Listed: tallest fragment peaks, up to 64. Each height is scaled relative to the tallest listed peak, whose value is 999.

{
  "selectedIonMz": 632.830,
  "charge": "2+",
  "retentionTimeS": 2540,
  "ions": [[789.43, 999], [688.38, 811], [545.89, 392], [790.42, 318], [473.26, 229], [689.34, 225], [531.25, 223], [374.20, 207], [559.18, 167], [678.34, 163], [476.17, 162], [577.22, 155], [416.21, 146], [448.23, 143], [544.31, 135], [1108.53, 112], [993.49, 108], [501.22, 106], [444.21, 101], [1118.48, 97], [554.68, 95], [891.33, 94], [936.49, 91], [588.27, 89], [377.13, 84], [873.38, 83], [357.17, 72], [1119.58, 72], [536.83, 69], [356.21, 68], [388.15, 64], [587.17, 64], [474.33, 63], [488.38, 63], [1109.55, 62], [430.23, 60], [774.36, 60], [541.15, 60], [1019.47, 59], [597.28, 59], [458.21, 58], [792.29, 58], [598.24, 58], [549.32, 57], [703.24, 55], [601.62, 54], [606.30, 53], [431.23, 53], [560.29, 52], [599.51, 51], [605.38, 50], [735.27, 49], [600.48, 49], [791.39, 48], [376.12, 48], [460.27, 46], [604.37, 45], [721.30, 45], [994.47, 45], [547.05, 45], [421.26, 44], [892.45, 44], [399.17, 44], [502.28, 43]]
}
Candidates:
1. GVDGFTGSAVQVK	99%
Mods: none | Calculated mass: 1263.6459 Da | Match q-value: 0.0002 | From protein: DUF2817 domain-containing protein (TCDM_02131, V5BX50) | Location: 153-165 | Species: Trypanosoma cruzi | Neutral mass: 1263.645 Da | Residues the ladder does not order: G7-S8
Fragment assignments: 356.21 y(3)-18 | 357.17 y(3)-17 | 374.20 y(3) | 448.23 a(5) | 458.21 b(5)-18 | 473.26 y(4) | 474.33 y(4) 13C | 476.17 b(5) | 544.31 y(5) | 545.89 y(11)-18^2 | 554.68 y(11)^2 | 559.18 b(6)-18 | 560.29 b(6)-18 13C | 577.22 b(6) | 604.37 y(12)^2 | 606.30 a(7) | 688.38 y(7) | 689.34 y(7) 13C | 703.24 b(8)-18 | 721.30 b(8) | 774.36 b(9)-18 | 789.43 y(8) | 790.42 y(8) 13C | 792.29 b(9) | 873.38 b(10)-18 | 891.33 b(10) | 892.45 b(10) 13C | 936.49 y(9) | 993.49 y(10) | 994.47 y(10) 13C | 1019.47 b(11) | 1108.53 y(11) | 1109.55 y(11) 13C | 1118.48 b(12) | 1119.58 b(12) 13C

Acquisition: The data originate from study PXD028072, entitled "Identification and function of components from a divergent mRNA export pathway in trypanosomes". The biological material was derived from Trypanosoma cruzi Dm28c. Sample details: strain: Dm28c; genotype: wild type. Digestion protease: trypsin. Recorded on LTQ Orbitrap XL ETD. Expect fragment mass errors of up to 0.5 m/z.